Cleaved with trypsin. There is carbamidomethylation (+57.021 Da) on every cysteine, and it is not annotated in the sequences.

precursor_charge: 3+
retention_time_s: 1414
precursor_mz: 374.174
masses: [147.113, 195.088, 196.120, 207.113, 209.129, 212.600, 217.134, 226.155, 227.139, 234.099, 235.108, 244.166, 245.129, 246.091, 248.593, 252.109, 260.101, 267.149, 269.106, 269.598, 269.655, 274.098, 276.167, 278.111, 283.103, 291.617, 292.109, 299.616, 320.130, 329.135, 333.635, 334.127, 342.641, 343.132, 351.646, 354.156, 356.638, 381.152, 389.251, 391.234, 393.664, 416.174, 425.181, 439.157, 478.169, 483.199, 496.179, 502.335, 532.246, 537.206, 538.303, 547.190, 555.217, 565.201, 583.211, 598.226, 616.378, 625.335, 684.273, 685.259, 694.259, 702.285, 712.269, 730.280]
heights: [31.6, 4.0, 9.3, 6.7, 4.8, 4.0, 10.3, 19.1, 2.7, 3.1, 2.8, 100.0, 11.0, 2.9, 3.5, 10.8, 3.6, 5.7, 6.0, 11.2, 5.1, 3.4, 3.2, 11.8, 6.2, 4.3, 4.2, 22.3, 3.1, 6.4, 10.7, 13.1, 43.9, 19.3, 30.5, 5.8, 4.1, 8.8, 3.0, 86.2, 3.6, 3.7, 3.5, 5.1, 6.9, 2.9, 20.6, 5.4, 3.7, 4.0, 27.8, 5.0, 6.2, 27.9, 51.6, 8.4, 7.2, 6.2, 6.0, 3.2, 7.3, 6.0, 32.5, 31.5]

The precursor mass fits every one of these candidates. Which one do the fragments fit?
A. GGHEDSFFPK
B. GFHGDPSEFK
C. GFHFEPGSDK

Option A: GGHEDSFFPK.

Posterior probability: 99%
Assignments:
244.166  y2+
391.234  y3+
583.211  b6+
712.269  b7-H2O+
147.113  y1+
730.280  b7+
565.201  b6-H2O+
538.303  y4+
496.179  b5+
226.155  y2-H2O+
245.129  int. FP
252.109  b3+
217.134  int. FP-CO
196.120  y3++
381.152  b4+
478.169  b5-H2O+
207.113  int. SF-CO
555.217  a6+
625.335  y5+
283.103  b6-H2O++
702.285  a7+
269.655  y4++
439.157  int. GHED
292.109  b6++
356.638  b7-H2O++
195.088  int. GH
532.246  y9++
248.593  b5++
234.099  b3-H2O+
235.108  int. SF
227.139  y2-NH3+